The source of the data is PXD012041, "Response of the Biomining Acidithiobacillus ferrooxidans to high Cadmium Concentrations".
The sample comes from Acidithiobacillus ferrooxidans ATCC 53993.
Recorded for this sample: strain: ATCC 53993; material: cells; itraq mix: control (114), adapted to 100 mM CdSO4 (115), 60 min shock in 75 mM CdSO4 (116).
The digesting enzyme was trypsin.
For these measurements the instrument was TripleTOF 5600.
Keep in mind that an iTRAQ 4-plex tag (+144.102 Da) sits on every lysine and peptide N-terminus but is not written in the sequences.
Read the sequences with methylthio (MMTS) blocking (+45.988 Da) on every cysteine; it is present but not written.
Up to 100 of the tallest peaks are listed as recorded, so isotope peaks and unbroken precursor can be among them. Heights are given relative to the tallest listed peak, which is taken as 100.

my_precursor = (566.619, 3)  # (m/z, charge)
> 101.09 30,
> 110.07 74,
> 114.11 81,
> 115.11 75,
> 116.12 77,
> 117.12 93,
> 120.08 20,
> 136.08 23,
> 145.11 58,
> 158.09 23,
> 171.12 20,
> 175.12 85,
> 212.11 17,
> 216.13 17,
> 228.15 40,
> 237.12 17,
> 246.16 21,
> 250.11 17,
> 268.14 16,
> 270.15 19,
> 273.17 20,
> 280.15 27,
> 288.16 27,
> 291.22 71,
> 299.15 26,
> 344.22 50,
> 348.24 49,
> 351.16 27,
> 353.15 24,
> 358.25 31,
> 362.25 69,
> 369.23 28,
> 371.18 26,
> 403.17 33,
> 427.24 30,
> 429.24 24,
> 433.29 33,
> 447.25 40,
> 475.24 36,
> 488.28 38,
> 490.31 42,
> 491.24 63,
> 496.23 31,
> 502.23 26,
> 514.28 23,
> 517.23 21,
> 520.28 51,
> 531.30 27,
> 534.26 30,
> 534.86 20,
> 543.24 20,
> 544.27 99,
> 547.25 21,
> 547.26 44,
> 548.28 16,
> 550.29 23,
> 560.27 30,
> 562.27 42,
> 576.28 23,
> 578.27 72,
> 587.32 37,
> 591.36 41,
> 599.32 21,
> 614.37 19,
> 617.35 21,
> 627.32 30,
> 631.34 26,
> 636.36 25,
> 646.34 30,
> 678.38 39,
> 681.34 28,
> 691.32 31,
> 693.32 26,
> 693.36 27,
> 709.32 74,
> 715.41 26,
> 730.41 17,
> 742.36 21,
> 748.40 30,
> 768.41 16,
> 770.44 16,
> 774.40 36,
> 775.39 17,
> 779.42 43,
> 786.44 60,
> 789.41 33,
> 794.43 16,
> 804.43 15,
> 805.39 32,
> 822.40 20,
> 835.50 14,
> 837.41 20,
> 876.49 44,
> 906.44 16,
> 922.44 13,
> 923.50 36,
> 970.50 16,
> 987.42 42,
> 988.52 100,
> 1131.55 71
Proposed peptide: AAGM(ox)SMIPTSTGAAK
Estimated confidence: 0.80
Could also be: AAGMSM(ox)IPTSTGAAK, probability 0.15
Positional isomers that this scan does not fully resolve.
Observed mass: 1696.835 Da
Marked peaks for the leading candidate:
291.22 y1
362.25 y2
433.29 y3
490.31 y4
591.36 y5
678.38 y6
779.42 y7
876.49 y8
491.24 b4
578.27 b5
709.32 b6
822.40 b7
427.24 b4-CH4SO
560.27 b5-H2O
114.11 tag reporter
115.11 tag reporter
116.12 tag reporter
117.12 tag reporter